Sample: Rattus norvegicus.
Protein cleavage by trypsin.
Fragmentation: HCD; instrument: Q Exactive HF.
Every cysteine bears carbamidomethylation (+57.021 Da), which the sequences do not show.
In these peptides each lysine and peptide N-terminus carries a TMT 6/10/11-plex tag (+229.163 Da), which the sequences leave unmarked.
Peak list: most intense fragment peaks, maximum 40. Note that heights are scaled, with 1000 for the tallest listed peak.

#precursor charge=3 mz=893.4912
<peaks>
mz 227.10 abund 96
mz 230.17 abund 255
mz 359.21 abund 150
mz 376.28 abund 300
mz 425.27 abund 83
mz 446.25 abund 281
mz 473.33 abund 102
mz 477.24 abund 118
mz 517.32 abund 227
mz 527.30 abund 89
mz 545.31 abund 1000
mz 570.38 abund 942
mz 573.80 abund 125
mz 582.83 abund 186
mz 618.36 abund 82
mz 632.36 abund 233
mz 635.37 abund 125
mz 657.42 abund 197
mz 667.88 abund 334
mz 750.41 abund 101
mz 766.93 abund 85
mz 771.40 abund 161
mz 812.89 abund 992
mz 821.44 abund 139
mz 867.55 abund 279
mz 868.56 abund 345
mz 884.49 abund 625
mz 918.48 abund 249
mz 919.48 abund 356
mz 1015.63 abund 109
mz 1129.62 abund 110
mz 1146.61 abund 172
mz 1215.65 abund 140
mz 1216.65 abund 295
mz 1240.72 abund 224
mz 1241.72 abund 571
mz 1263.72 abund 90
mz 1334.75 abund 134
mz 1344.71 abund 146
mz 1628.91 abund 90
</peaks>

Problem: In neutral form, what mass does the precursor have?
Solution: 2677.452 Da, from (m/z − 1.00728) × 3.

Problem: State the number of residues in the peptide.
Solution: Its length is 17 residues.

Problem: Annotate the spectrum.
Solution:
y1	376.28
y3	635.37
y4	750.41
y5	821.44
y8	1146.61
y8++	573.80
y10	1344.71
b3++	425.27
b5++	582.83
b6	1263.72
b6++	632.36
b7	1334.75
b7++	667.88
b9++	766.93
cleaved tag	230.17

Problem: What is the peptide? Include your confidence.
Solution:
* KFDEWVAPTPEVADMQK [99%]
Probable co-eluting peptide: ESVPEFPLSPPK/2 at m/z 893.02, with b2 446.25, y2 473.33, b3 545.31, y3 570.38, y4 657.42, b5 771.40, y6 867.55, b6 918.48, b9 1215.65, y9 1240.72